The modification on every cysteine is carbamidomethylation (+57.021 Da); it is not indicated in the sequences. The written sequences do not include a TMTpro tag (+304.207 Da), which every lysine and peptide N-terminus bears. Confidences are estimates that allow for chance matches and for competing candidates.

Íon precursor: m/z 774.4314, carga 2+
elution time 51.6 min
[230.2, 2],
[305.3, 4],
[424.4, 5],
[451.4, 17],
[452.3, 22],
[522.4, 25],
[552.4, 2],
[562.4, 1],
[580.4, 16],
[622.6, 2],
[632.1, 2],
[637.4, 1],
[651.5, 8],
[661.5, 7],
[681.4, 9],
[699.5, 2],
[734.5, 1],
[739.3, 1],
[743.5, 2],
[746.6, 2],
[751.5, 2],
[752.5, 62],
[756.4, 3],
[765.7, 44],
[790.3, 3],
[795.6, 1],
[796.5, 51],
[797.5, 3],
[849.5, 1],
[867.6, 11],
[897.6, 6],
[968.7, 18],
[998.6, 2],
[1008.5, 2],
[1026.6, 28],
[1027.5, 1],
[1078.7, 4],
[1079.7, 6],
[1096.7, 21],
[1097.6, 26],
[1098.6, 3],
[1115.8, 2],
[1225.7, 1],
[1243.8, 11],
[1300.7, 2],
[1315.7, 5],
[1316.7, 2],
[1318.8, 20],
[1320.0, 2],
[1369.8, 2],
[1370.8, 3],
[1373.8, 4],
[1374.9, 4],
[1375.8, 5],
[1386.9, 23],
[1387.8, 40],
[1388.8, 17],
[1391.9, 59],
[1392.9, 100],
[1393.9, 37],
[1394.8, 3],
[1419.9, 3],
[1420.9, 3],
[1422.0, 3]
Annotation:
424.4 a1+
451.4 y1+
452.3 b1+
522.4 y2+
562.4 b2-H2O+
580.4 b2+
651.5 y3+
681.4 b3+
734.5 y4-H2O+
752.5 y4+
765.7 precursor-H2O++
796.5 b4+
797.5 b4+ M+1
849.5 y5-H2O+
867.6 y5+
897.6 b5+
968.7 y6+
1008.5 b6-H2O+
1026.6 b6+
1027.5 b6+ M+1
1078.7 y7-H2O+
1096.7 y7+
1097.6 b7+
1098.6 b7+ M+1
Ranking:
1) FQTDTEAK (99%)
Mods: only the fixed ones | Elemental formula: C56[13C]14H112N12[15N]4O22 | Calculated mass: 1546.8488 Da | Bonds covered: 7 of 7 | Measured neutral mass: 1546.848 Da | Order not fixed by the main ion series: none

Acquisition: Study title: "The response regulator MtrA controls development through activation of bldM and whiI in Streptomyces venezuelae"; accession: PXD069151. Organism: Streptomyces venezuelae. Sample conditions: strain: NRRL B-65442; material: mycelium from agar colonies; time: 5 days; mixed channels: wild type and mtrA deletion, each on MYM agar and R2YE agar; genome: NZ_CP018074.1. The protease here was trypsin. MS/MS on Orbitrap Eclipse, fragmentation by CID. Fragment tolerance: 0.5 m/z.